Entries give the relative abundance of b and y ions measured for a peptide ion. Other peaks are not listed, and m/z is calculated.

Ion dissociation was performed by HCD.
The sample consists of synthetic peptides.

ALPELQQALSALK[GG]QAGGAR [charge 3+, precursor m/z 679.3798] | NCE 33
175.119	80	y1
185.128	270	b2
246.156	20	y2
303.178	90	y3
360.199	509	y4
401.220	300	y7++
411.224	40	b4
431.236	589	y5
457.762	240	y8++
493.281	120	y9++
524.308	30	b5
536.797	140	y10++
559.295	999	y6
593.339	70	y11++
628.857	60	y12++
652.366	20	b6
692.886	90	y13++
756.916	100	y14++
780.425	210	b7
801.433	629	y7
813.458	190	y15++
851.462	30	b8
877.979	80	y16++
914.517	340	y8
926.505	689	y17++
985.554	240	y9
1051.578	170	b10
1072.586	549	y10
1185.670	250	y11
1256.707	180	y12
1384.766	100	y13
1512.824	30	y14

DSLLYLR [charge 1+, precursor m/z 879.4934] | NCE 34
175.119	779	y1
203.066	40	b2
288.203	100	y2
316.150	549	b3
429.234	430	b4
451.266	60	y3
592.298	130	b5
764.466	999	y6

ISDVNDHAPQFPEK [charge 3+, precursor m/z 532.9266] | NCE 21
201.123	110	b2
316.150	10	b3
373.208	20	y3
391.177	10	b7++
426.696	30	b8++
591.781	50	y10++
641.315	60	y11++
698.828	519	y12++
742.344	999	y13++
745.388	50	y6
816.425	10	y7